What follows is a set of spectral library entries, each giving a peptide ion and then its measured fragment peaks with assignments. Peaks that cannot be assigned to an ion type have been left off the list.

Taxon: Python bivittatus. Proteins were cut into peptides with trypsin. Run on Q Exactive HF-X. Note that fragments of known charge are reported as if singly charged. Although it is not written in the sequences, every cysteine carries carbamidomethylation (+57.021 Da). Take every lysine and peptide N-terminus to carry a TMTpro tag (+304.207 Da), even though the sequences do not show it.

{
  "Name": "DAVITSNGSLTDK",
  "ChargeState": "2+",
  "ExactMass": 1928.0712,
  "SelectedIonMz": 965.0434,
  "mz": [1929.078, 590.347, 451.320, 703.431, 420.241, 491.278, 1226.654, 667.395, 566.347, 1125.607, 1339.739, 924.532, 1478.765, 804.479, 305.214, 562.352, 1509.844, 780.479, 1038.575, 1005.554, 1149.606, 867.511, 1262.691, 891.511, 786.468, 1062.575, 1438.808, 463.284, 873.500, 1244.680, 675.436, 1363.738, 1131.595, 1209.633, 987.542, 1208.644, 1461.742, 1121.611, 977.558],
  "int": [100, 38, 33, 25, 24, 19, 16, 13, 10, 10, 9, 9, 9, 8, 8, 7, 6, 6, 6, 5, 4, 4, 3, 3, 3, 3, 3, 3, 2, 2, 2, 2, 2, 1, 1, 1, 1, 1, 1],
  "ion": ["precursor", "b3", "y1", "b4", "b1", "b2", "y9", "y3", "y2", "y8", "y10", "y6", "b12", "b5", "cleaved tag", "a3", "y12", "y4", "y7", "b7", "b9", "y5", "b10", "b6", "b5-18", "b8", "y11", "a2", "b6-18", "b10-18", "a4", "b11", "b9-18", "y9-17", "b7-18", "y9-18", "b12-17", "a9", "a7"]
}
P(correct): 99%

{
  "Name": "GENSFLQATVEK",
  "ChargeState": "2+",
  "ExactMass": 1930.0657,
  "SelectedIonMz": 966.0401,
  "mz": [1931.076, 451.320, 952.506, 839.422, 1080.564, 851.515, 580.362, 1151.601, 780.479, 305.214, 679.431, 1252.649, 979.574, 692.354, 957.530, 1480.762, 1092.658, 605.322, 811.426, 1234.637, 491.277, 957.039, 1351.717, 1333.706, 962.550, 362.236, 1326.758, 924.514, 1239.729, 821.410, 1052.571, 1440.802, 664.360, 120.081, 674.342, 577.326],
  "int": [100, 23, 20, 20, 19, 17, 16, 14, 13, 11, 11, 10, 9, 9, 9, 9, 8, 7, 6, 6, 5, 5, 5, 5, 5, 4, 3, 3, 3, 3, 3, 3, 2, 2, 2, 1],
  "ion": ["precursor", "y1", "b6", "b5", "b7", "y5", "y2", "b8", "y4", "cleaved tag", "y3", "b9", "y6", "b4", "precursor-17^2", "b11", "y7", "b3", "a5", "b9-18", "b2", "precursor-18^2", "b10", "b10-18", "y6-17", "b1", "y9", "a6", "y8", "b5-18", "a7", "y10", "a4", "immonium F", "b4-18", "a3"]
}
P(correct): 99%

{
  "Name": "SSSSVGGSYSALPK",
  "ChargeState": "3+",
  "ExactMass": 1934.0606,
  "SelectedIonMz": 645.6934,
  "mz": [548.373, 136.076, 935.476, 752.411, 953.486, 866.454, 451.320, 653.342, 809.432, 635.332, 305.214, 1185.572, 661.457, 734.400, 925.492, 566.311, 724.415, 848.442, 1274.617, 791.419, 1098.539, 202.082, 1256.606, 1203.581, 732.493, 838.461],
  "int": [100, 30, 20, 19, 18, 16, 16, 15, 15, 9, 6, 6, 5, 5, 5, 4, 3, 3, 3, 2, 2, 2, 2, 2, 2, 2],
  "ion": ["y2", "immonium Y", "b8-18", "b5", "b8", "b7", "y1", "b4", "b6", "b4-18", "cleaved tag", "b10-18", "y3", "b5-18", "a8", "b3", "a5", "b7-18", "b11", "b6-18", "b9-18", "int GGS", "b11-18", "b10", "y4", "a7"]
}
P(correct): 99%

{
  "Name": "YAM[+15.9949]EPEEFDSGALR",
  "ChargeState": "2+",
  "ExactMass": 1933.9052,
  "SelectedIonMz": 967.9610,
  "mz": [503.293, 1120.527, 1934.912, 468.278, 440.283, 751.394, 305.214, 175.119, 539.315, 1403.644, 765.389, 815.393, 1332.607, 894.432, 622.352, 1249.568, 1368.627, 416.261, 686.350, 486.268, 271.176, 1106.534, 356.145, 618.320, 158.092, 618.241, 1467.638, 977.490],
  "int": [100, 59, 45, 40, 33, 29, 29, 26, 23, 22, 15, 14, 14, 13, 11, 10, 10, 6, 6, 6, 6, 6, 5, 4, 4, 4, 4, 4],
  "ion": ["y5", "y10", "precursor", "b1", "a1", "b4-64", "cleaved tag", "y1", "b2", "y13-64", "y7", "b4", "y12-64", "y8", "b3-64", "y11", "b9-64", "y4", "b3", "y5-17", "y2-17", "b7-64", "int EPE", "y6", "y1-17", "int PEEFD", "y13", "b6-64"]
}
P(correct): 99%

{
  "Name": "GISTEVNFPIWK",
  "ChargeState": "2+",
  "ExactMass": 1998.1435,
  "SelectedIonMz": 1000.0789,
  "mz": [847.537, 1999.156, 451.320, 1152.623, 637.400, 1005.554, 792.443, 891.511, 305.215, 994.605, 475.320, 362.236, 1108.647, 1362.761, 1124.628, 562.352, 447.325, 663.400, 1207.718, 764.446, 120.081, 1524.845, 1249.679, 977.558, 1134.611, 159.092, 991.079, 774.433, 1548.842, 750.483, 863.519],
  "int": [100, 89, 75, 74, 63, 58, 47, 35, 24, 23, 23, 22, 21, 19, 19, 14, 12, 11, 8, 8, 8, 7, 7, 6, 6, 5, 5, 4, 4, 4, 4],
  "ion": ["y4", "precursor", "y1", "b8", "y2", "b7", "b5", "b6", "cleaved tag", "y5", "b2", "b1", "y6", "b10", "a8", "b3", "a2", "b4", "y7", "a5", "immonium F", "y10", "b9", "a7", "b8-18", "immonium W", "precursor-18^2", "b5-18", "b11", "y3", "a6"]
}
P(correct): 99%

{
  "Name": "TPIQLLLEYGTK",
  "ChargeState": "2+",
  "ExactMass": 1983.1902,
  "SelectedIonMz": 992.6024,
  "mz": [1984.200, 406.262, 451.319, 772.452, 609.389, 1578.944, 901.495, 1014.579, 857.541, 305.214, 744.458, 970.629, 1127.662, 1212.750, 616.399, 1083.709, 378.267, 1240.745, 552.367, 136.076, 452.286, 588.404, 339.202, 1375.819, 211.144, 565.372, 678.455, 1368.809, 183.149, 883.484, 242.150, 1560.932],
  "int": [100, 84, 70, 38, 38, 34, 33, 32, 31, 31, 26, 25, 21, 20, 19, 17, 15, 15, 13, 12, 11, 11, 10, 8, 7, 7, 6, 6, 6, 6, 5, 4],
  "ion": ["precursor", "b1", "y1", "y4", "y3", "y11", "y5", "y6", "b5", "cleaved tag", "b4", "b6", "y7", "b8", "b3", "b7", "a1", "y8", "y2", "immonium Y", "int PIQL", "a3", "int PIQ", "b9", "int PI", "int PIQLL", "int PIQLLL", "y9", "int PI-28", "y5-18", "int IQ", "y11-18"]
}
P(correct): 99%